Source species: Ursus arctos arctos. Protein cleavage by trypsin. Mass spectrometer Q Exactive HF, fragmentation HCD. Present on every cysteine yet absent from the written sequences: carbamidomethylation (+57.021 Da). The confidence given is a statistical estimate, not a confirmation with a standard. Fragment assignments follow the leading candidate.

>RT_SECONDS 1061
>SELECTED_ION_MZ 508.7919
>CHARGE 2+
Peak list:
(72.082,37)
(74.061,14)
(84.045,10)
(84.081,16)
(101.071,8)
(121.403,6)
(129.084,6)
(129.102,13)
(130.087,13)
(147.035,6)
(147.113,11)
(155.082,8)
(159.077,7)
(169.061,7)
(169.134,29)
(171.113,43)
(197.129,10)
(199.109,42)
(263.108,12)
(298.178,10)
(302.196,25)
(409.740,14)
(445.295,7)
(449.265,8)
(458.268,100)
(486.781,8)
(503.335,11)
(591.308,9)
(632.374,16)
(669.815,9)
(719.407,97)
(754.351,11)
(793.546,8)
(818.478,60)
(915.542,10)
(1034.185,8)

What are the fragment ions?
y8++ (458.268), y6+ (719.407), y7+ (818.478), a2+ (171.113), b2+ (199.109), immonium V (72.082), int(PV-CO) (169.134), immonium K-NH3 (84.081), y5+ (632.374), y7++ (409.740), a1+ (74.061), y1-NH3+ (130.087), y1-H2O+ (129.102), y1+ (147.113), y4+ (503.335), b3+ (298.178), immonium E-H2O (84.045), y8+ (915.542), int(PV) (197.129), y8-H2O++ (449.265)

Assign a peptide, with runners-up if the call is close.
TPVSERVTK
Estimated probability: 99%

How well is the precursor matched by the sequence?
The expected m/z is 508.7904, making the error +3.0 ppm.

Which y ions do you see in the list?
y1, y4, y5, y6, y7 and y8.

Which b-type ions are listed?
b2 and b3.

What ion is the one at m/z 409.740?
Ion: y7++. m/z: 409.740. Corresponds to the last 7 residues (VSERVTK), charge 2+.